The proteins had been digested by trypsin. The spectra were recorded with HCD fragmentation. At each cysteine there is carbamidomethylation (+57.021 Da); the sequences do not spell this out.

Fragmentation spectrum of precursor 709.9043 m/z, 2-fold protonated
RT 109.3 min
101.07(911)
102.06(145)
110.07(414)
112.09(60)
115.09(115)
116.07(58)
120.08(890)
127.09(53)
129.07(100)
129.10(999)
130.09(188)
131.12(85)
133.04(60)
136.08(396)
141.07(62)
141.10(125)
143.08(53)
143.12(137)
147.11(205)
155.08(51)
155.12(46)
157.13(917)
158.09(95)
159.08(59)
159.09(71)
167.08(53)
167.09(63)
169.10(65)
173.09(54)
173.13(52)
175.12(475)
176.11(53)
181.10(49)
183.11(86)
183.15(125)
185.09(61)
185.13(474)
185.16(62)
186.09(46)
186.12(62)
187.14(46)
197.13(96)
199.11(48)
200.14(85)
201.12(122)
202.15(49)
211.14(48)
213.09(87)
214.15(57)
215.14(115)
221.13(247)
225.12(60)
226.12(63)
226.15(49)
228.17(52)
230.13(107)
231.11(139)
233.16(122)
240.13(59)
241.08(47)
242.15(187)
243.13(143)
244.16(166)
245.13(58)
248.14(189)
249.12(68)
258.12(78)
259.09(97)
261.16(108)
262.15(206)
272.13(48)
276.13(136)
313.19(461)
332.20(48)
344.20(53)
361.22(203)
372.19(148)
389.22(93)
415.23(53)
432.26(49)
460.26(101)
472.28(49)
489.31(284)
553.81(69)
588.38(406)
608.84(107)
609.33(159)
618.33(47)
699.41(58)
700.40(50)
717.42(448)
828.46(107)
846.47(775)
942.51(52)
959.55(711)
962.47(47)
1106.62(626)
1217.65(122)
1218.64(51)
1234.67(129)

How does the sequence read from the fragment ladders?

The precursor has m/z 709.9043 and charge 2+, which gives a neutral mass of 1417.794 Da.

y series read C-terminus first; origin at water plus a proton (19.018):
y1 175.12: +156.10 = R
y2 262.15: +87.03 = S
y3 361.22: +99.07 = V
y4 489.31: +128.09 = K
y5 588.38: +99.07 = V
y6 717.42: +129.04 = E
y7 846.47: +129.05 = E
y8 959.55: +113.08 = L/I
y9 1106.62: +147.07 = F
y10 1234.67: +128.05 = Q
Going from the last y ion to the whole peptide (MH+): 184.13 = maybe A + L/I; order not shown

The b-ion series, read from the N-terminus, with a start of 1.007 (one proton):
b2 185.13: +184.12 = maybe A + L/I; order not shown
b3 313.19: +128.06 = Q
b4 460.26: +147.07 = F

These steps get as far as [gap 184.12]QFLEEVKVSR, leaving the gaps open. Each L may be isoleucine.

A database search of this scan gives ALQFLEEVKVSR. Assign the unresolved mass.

AL weighs 184.121, for the gap of 184.12.
Whole peptide: calculated 1417.793 Da, measured 1417.794.

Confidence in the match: very strong
Peak labels: 101.07 -> immonium Q | 102.06 -> immonium E | 112.09 -> immonium R-NH3 | 120.08 -> immonium F | 157.13 -> a2 | 158.09 -> y1-NH3 | 175.12 -> y1 | 185.13 -> b2 | 214.15 -> internal LQ-CO | 215.14 -> internal LE-CO | 225.12 -> internal LE-H2O | 228.17 -> internal VK | 233.16 -> internal FL-CO | 242.15 -> internal LQ | 243.13 -> internal LE | 245.13 -> y2-NH3 | 248.14 -> internal QF-CO | 261.16 -> internal FL | 262.15 -> y2 | 276.13 -> internal QF | 313.19 -> b3 | 344.20 -> y3-NH3 | 361.22 -> y3 | 389.22 -> internal LQF | 432.26 -> a4 | 460.26 -> b4 | 472.28 -> y4-NH3 | 489.31 -> y4 | 553.81 -> y9(2+) | 588.38 -> y5 | 608.84 -> y10-H2O(2+) | 609.33 -> y10-NH3(2+) | 699.41 -> y6-H2O | 700.40 -> y6-NH3 | 717.42 -> y6 | 828.46 -> y7-H2O | 846.47 -> y7 | 959.55 -> y8 | 1106.62 -> y9 | 1217.65 -> y10-NH3 | 1234.67 -> y10